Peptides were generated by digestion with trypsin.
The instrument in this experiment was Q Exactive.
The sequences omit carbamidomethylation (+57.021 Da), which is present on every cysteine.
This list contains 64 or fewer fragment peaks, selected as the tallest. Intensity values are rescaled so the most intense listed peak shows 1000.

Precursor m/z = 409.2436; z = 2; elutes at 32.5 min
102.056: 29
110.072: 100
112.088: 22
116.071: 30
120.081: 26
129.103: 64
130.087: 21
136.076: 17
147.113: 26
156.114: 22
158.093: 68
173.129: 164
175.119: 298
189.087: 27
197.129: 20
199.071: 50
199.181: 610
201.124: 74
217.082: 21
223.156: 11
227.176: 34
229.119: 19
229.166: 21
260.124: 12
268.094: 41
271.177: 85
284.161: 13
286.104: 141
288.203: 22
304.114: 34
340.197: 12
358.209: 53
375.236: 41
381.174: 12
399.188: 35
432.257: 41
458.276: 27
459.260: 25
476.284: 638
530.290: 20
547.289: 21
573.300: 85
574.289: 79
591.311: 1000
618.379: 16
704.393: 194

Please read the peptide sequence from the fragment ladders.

The precursor ion (m/z 409.2436, charge 2+) has a neutral mass of 816.473 Da.

y series, reading in from the C-terminus, initial value water plus a proton (19.018):
y1 175.119: +156.101 = R
y2 288.203: +113.084 = L/I
y3 375.236: +87.033 = S
y4 476.284: +101.048 = T
y5 591.311: +115.027 = D
y6 704.393: +113.082 = L/I
Beyond the last y ion, up to the whole peptide (MH+): 113.09 = L/I

The peptide LIDTSIR is the match, with a theoretical mass of 816.471 Da. Telling L from I takes more than these masses.

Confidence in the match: confident, 99%
Peaks accounted for: 591.311 [y5] | 476.284 [y4] | 199.181 [a2] | 175.119 [y1] | 704.393 [y6] | 173.129 [int(SI-CO)] | 286.104 [int(DTS-H2O)] | 271.177 [y2-NH3] | 573.300 [y5-H2O] | 574.289 [y5-NH3] | 201.124 [int(SI)] | 158.093 [y1-NH3] | 358.209 [y3-NH3] | 199.071 [int(DT-H2O)] | 375.236 [y3] | 304.114 [int(DTS)] | 227.176 [b2] | 189.087 [int(TS)] | 458.276 [y4-H2O] | 459.260 [y4-NH3] | 288.203 [y2] | 112.088 [imm R-NH3] | 217.082 [int(DT)] | 229.119 [int(ID)]